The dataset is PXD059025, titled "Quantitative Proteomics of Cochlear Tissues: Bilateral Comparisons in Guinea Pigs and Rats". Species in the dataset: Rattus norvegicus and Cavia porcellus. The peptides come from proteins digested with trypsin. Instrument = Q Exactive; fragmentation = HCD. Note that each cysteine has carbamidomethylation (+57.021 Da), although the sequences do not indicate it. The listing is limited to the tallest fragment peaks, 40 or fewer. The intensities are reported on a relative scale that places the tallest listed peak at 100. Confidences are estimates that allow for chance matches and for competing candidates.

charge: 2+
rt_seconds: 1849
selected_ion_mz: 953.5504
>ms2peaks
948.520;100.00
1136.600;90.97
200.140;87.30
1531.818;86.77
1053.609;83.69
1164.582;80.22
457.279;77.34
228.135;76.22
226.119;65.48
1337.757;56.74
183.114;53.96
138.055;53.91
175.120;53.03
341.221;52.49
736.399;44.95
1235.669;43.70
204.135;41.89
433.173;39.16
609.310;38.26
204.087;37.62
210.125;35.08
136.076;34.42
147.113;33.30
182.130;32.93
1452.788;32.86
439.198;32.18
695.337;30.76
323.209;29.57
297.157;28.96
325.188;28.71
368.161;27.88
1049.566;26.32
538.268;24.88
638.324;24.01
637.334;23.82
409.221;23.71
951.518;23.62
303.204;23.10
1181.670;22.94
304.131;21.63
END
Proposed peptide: QVLLDGVQPSRPEALVGK (prob. 99%)
Modifications: none
Cleavages seen: 9 of 17
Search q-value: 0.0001
Protein: Complement C3 (C3, P12387)
Protein's organism: Cavia porcellus
Observed mass: 1905.086 Da
Residues the ladder does not order: Q1-V2, G6-V7, P9-L15
Labelled peaks: y1 147.113, y2 204.135, y3 303.204, y10 1053.609, y11 1181.670, y13 1337.757, y14 1452.788, b2 228.135, b3 341.221, b2-H2O 210.125, b3-H2O 323.209, a2 200.140, int. VQP 325.188, int. PSRPEA 638.324